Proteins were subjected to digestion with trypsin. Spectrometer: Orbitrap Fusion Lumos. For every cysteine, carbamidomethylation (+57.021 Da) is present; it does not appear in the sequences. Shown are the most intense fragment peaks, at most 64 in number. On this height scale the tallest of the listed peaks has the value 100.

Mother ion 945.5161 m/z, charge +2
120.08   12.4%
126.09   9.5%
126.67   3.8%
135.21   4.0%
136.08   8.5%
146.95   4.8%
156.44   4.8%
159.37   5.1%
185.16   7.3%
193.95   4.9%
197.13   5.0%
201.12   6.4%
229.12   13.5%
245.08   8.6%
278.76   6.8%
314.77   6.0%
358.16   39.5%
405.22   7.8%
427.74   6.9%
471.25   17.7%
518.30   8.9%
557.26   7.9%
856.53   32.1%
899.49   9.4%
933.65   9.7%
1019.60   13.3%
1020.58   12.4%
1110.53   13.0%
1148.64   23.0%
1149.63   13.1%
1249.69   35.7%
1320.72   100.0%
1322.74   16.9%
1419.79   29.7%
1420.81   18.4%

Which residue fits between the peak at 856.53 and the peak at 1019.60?
The interval measures 163.07 and matches tyrosine (Y), residue mass 163.06.

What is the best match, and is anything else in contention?
1. LDELVATEYPVLLATSR (99%)

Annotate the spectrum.
1320.72 -> y12; 358.16 -> b3; 1249.69 -> y11; 856.53 -> y8; 1419.79 -> y13; 1148.64 -> y10; 471.25 -> b4; 229.12 -> b2; 1019.60 -> y9; 245.08 -> int. DE; 136.08 -> Y immonium; 201.12 -> a2; 197.13 -> int. PV